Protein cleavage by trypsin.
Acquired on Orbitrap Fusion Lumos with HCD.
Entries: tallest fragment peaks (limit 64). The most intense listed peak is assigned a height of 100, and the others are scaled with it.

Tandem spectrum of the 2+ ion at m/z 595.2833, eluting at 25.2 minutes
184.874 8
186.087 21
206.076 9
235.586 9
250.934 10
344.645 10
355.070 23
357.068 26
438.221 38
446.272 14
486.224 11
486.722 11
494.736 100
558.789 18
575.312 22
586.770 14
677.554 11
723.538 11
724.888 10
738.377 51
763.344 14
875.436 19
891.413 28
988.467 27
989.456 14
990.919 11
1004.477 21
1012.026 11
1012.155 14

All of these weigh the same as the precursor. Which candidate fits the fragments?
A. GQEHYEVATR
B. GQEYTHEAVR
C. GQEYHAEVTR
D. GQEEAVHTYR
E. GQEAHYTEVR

Answer: A
Tally of matched b and y ions: 7 for A, 4 for B, 5 for C, 4 for D and 4 for E.

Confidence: very strong
Ion assignments:
* 738.377 = y_6
* 438.221 = y_7^2
* 575.312 = y_5
* 186.087 = b_2
* 1004.477 = y_8
* 875.436 = y_7
* 586.770 = precursor-NH3^2
* 446.272 = y_4